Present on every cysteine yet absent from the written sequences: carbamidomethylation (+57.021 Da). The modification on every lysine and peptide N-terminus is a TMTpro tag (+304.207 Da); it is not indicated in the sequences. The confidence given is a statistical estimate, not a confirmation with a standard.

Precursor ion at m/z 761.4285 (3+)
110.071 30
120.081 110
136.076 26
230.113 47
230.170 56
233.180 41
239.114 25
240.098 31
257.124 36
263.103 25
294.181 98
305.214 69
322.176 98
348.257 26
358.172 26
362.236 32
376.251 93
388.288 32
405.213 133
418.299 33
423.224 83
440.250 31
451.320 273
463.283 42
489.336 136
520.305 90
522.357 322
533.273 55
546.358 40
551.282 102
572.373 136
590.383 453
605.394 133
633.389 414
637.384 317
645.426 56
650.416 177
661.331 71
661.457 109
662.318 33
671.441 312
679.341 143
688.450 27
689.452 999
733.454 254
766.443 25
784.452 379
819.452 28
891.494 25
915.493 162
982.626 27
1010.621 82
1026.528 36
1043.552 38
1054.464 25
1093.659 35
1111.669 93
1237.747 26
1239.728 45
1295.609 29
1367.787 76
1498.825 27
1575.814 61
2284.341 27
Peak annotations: [(451.320, "y1 +K"), (522.357, "y2 +A"), (637.384, "y3 +D"), (784.452, "y4 +F"), (915.493, "y5 +M"), (1043.552, "y6 +Q"), (376.251, "b1 +A"), (489.336, "b2 +L"), (590.383, "b3 +T"), (689.452, "b4 +V"), (1010.621, "b7 +PE(-18.01)L"), (1111.669, "b8 +T"), (1239.728, "b9 +Q"), (1367.787, "b10 +Q"), (1498.825, "b11 +M"), (766.443, "y4-H2O"), (1026.528, "y6-NH3"), (1575.814, "y11-H2O"), (572.373, "b3-H2O"), (671.441, "b4-H2O"), (1093.659, "b8-H2O"), (348.257, "a1"), (661.457, "a4"), (982.626, "a7"), (230.113, "internal TQ"), (257.124, "internal QQ"), (263.103, "internal FD"), (322.176, "internal PE(-18.01)L"), (358.172, "internal TQQ"), (423.224, "internal PE(-18.01)LT"), (551.282, "internal PE(-18.01)LTQ"), (679.341, "internal PE(-18.01)LTQQ"), (120.081, "immonium F"), (305.214, "intact tag")]
Peptide: ALTVPE(-18.01)LTQQMFDAK
ID confidence: 75%
Could also be: ALTVPELT(-18.01)QQMFDAK (prob. 10%); other (prob. 15%)
Too few site-determining ions to place the modification firmly.

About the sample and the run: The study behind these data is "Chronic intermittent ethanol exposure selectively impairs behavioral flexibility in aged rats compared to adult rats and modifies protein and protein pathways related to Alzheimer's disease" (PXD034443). The sample analysed here came from Rattus norvegicus. Cleavage enzyme: trypsin. The peptides were measured on Q Exactive HF.